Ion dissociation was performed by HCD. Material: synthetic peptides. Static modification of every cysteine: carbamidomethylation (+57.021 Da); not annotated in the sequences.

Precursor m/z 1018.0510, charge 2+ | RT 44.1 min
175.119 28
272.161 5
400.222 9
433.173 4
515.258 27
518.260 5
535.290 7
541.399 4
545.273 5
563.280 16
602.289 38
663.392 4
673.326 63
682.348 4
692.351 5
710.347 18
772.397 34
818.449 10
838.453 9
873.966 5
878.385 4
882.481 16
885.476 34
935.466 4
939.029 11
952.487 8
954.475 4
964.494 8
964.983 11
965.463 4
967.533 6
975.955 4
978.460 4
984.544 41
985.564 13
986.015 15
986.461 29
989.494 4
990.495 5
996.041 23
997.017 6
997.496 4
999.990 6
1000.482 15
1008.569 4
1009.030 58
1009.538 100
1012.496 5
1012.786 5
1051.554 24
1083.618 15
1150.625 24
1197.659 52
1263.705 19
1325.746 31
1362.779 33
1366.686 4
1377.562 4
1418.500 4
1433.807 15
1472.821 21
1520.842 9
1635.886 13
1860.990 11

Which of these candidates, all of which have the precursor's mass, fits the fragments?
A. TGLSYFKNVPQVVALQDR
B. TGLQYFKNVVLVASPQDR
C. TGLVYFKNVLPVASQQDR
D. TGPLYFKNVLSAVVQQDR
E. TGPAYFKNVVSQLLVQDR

(B)
Matched b and y ions by option: 7 for A, 30 for B, 6 for C, 4 for D and 4 for E.

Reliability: 99%
Assignments: 175.119: y1 | 515.258: y4 | 602.289: y5 | 673.326: y6 | 772.397: y7 | 885.476: y8 | 984.544: y9 | 1083.618: y10 | 1197.659: y11 | 1325.746: y12 | 663.392: y12++ | 1472.821: y13 | 1635.886: y14 | 818.449: y14++ | 882.481: y15++ | 939.029: y16++ | 967.533: y17++ | 272.161: b3 | 400.222: b4 | 563.280: b5 | 710.347: b6 | 838.453: b7 | 952.487: b8 | 1051.554: b9 | 1150.625: b10 | 1263.705: b11 | 1362.779: b12 | 1433.807: b13 | 1520.842: b14 | 1860.990: b17 | 873.966: y15-NH3++ | 545.273: b5-H2O | 692.351: b6-H2O | 935.466: b8-NH3 | 535.290: a5 | 1009.030: prec-H2O++ | 1009.538: prec-NH3++